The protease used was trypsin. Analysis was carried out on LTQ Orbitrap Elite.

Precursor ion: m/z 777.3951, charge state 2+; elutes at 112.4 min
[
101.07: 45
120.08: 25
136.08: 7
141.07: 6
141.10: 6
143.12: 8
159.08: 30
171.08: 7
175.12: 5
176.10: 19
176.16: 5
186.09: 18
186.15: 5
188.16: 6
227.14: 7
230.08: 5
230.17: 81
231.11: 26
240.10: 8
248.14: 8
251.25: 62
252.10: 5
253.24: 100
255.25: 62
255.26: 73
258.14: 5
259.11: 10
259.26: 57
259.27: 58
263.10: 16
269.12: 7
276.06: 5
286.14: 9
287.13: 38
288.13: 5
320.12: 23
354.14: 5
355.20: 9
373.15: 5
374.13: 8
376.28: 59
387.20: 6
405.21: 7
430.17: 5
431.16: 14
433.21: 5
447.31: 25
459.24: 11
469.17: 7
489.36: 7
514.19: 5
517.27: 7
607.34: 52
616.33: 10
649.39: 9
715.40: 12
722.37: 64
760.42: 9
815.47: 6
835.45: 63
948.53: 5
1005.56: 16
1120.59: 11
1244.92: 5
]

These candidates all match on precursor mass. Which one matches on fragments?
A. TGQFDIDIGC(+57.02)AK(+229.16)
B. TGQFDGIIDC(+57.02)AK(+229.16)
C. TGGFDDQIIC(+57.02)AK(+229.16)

TGQFDGIIDC(+57.02)AK(+229.16), candidate B. Match counts for b and y ions: 7 for A, 10 for B and 4 for C.

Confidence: 99%
Interpreted peaks: {"imm. Q": 101.07, "imm. F": 120.08, "b2-H2O": 141.07, "b2": 159.08, "cleaved tag": 230.17, "b3-H2O": 269.12, "int. DGI": 286.14, "b3": 287.13, "int. FDG": 320.12, "y1": 376.28, "int. FDGI": 433.21, "y2": 447.31, "y3": 607.34, "y4": 722.37, "y5": 835.45, "y6": 948.53, "y7": 1005.56, "y8": 1120.59}